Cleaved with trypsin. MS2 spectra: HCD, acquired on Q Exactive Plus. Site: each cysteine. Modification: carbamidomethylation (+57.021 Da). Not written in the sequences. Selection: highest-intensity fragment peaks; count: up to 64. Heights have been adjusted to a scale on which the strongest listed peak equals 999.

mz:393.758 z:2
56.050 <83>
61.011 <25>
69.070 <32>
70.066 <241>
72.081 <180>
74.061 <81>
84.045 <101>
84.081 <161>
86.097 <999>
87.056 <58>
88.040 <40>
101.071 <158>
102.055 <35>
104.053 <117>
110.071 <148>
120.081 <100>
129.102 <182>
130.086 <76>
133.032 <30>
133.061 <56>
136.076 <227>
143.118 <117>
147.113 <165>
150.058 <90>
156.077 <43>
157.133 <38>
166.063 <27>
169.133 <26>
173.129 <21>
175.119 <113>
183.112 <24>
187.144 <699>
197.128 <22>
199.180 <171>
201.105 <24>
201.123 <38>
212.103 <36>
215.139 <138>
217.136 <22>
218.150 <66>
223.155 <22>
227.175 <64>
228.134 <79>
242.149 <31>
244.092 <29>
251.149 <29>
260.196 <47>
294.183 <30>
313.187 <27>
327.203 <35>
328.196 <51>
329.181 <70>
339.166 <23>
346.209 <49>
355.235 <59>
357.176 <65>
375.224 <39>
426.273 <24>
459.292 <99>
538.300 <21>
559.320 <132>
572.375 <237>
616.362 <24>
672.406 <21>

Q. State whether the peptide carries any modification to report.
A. No modifications to list.

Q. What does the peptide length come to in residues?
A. The peptide is 7 residues long.

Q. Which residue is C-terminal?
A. Lysine, symbol K.

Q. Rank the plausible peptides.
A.
- TLLLQAK | 0.98

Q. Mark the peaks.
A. 147.113 (y1); 218.150 (y2); 346.209 (y3); 459.292 (y4); 572.375 (y5); 215.139 (b2); 129.102 (y1-H2O); 130.086 (y1-NH3); 201.123 (y2-NH3); 328.196 (y3-H2O); 329.181 (y3-NH3); 197.128 (b2-H2O); 74.061 (a1); 187.144 (a2); 199.180 (internal LL-CO); 227.175 (internal LL); 242.149 (internal LQ); 313.187 (internal LQA); 355.235 (internal LLQ); 426.273 (internal LLQA); 84.045 (immonium Q-NH3); 84.081 (immonium K-NH3); 86.097 (immonium L/I); 101.071 (immonium Q)

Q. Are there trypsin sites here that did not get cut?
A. Zero missed sites.

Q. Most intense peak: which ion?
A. m/z 86.097 is due to immonium L/I, that is, the immonium ion of leucine or isoleucine.

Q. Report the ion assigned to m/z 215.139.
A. Identity of m/z 215.139: b2 - the first 2 residues (TL), charge 1+.

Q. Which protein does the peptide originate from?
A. Tetratricopeptide repeat protein 39C (Ttc39c, Q8VE09), residues 545 to 551.